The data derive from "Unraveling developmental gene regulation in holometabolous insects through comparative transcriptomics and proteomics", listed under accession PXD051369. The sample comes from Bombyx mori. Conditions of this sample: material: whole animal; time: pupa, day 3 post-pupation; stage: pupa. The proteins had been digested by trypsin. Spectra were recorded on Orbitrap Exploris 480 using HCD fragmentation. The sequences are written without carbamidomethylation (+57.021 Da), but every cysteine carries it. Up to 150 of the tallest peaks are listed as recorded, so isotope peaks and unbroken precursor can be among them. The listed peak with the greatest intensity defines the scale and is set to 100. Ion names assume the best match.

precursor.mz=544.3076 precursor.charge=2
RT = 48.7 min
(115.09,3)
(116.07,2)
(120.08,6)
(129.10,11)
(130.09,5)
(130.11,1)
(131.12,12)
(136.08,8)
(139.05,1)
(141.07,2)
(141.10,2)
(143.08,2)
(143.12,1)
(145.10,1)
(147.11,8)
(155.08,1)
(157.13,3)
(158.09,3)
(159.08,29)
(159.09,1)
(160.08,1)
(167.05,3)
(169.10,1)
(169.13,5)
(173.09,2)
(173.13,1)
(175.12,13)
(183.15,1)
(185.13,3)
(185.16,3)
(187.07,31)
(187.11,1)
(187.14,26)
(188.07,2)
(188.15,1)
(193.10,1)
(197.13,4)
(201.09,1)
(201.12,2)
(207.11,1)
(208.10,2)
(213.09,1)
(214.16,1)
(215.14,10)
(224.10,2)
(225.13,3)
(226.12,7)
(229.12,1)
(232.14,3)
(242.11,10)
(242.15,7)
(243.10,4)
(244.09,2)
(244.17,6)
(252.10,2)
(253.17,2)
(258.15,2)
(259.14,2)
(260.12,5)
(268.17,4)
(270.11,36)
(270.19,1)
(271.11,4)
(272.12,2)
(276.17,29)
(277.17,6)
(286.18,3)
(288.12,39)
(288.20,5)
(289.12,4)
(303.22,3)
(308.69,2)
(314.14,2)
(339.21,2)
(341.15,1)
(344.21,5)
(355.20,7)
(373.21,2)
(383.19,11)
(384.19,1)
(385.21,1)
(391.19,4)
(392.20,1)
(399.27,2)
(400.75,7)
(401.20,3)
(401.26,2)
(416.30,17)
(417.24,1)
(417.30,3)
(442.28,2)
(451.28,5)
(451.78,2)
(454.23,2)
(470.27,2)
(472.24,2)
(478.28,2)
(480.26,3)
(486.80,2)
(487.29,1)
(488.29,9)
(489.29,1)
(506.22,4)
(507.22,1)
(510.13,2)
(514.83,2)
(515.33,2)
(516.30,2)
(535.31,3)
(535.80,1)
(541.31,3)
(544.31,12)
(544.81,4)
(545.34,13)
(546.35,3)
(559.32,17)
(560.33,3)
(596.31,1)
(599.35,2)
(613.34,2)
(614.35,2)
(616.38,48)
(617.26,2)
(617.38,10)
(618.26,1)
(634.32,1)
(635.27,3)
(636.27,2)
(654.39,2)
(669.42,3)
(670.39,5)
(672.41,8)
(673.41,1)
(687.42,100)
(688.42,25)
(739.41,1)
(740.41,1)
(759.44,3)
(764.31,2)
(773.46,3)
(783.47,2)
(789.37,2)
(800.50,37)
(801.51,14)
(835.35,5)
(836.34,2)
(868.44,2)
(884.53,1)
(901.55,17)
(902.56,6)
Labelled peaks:
internal AA-CO	115.09
y1-H2O	129.10
y1-NH3	130.09
y1-H2O 13C	130.11
internal AA	143.08
internal AT-CO	145.10
y1	147.11
internal AT-H2O	155.08
internal LA-CO	157.13
a2	159.08
a2 13C	160.08
internal AT	173.09
internal LA	185.13
b2	187.07
internal TL-CO	187.14
b2 13C	188.07
internal TL-CO 13C	188.15
internal TL-H2O	197.13
internal AE	201.09
internal TL	215.14
a3	260.12
b3-H2O	270.11
b3-H2O 13C	271.11
internal AAE	272.12
b3	288.12
b3 13C	289.12
y2	303.22
y5++	308.69
y6++	344.21
b4-H2O	383.19
b4-H2O 13C	384.19
internal LAAE	385.21
y3-NH3	399.27
y7++	400.75
y3	416.30
y3 13C	417.30
y8-H2O++	442.28
y8++	451.28
y8++ 13C	451.78
b5-H2O	454.23
internal AELR	470.27
b5	472.24
y9-NH3++	478.28
y9++	486.80
prec-H2O++	535.31
prec++	544.31
prec++ 13C	544.81
y5-NH3	599.35
y5	616.38
y5 13C	617.38
y6-NH3	670.39
y6	687.42
y6 13C	688.42
y7-NH3	783.47
y7	800.50
y7 13C	801.51
y8	901.55
y8 13C	902.56
Peptide: DATLAAELRK
Assignment confidence: almost certain, 99%
Mods: none
Formula: C46H82N14O16
Theoretical neutral mass: 1086.6033 Da
Precursor error: -2.5 ppm
Explained intensity: 65%
Bond coverage: 8 of 9
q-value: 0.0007
Neutral mass: 1086.601 Da
Residues the ladder does not order: A6-E7